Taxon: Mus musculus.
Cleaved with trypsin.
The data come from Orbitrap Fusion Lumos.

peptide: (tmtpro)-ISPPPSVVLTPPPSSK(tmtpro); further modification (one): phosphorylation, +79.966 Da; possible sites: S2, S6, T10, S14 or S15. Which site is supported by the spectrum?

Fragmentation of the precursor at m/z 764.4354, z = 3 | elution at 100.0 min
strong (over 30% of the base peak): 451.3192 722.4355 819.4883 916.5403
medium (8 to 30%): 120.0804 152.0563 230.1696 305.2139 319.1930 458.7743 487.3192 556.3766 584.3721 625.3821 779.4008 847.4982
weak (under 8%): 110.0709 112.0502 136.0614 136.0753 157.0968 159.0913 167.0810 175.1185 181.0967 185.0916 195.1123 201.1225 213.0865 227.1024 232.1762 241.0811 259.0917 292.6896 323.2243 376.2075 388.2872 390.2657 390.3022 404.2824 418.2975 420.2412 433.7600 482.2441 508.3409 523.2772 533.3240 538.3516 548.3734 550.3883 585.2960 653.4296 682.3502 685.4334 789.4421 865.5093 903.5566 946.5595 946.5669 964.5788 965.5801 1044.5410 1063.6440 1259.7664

The signal assigned to b2 at 585.2960, b3 at 682.3502 and b4 at 779.4008 is compatible with S2 and not with S6. The modification must be on S2, not on T10, to fit b2 at 585.2960, b3 at 682.3502 and b4 at 779.4008. When tested against y4 at 722.4355, y5 at 819.4883 and y6 at 916.5403, the placement at S2 holds and the placement at S14 does not. Site: S2. Peptide: (tmtpro)-IS(ph)PPPSVVLTPPPSSK(tmtpro).

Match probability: 99%
Peak annotations:
y1: 451.3192
y2: 538.3516
y3: 625.3821
y4: 722.4355
y5: 819.4883
y6: 916.5403
y6^2: 458.7743
b1: 418.2975
b2: 585.2960
b3: 682.3502
b4: 779.4008
b2-H3PO4: 487.3192
b3-H3PO4: 584.3721
b6-H3PO4: 865.5093
b7-H3PO4: 964.5788
b7-H2O: 1044.5410
b8-H3PO4: 1063.6440
a1: 390.3022
int(PS-CO): 157.0968
int(PS-H2O): 167.0810
int(PS): 185.0916
int(PP): 195.1123
cleaved tag: 305.2139
b7-H3PO4 iso1: 965.5801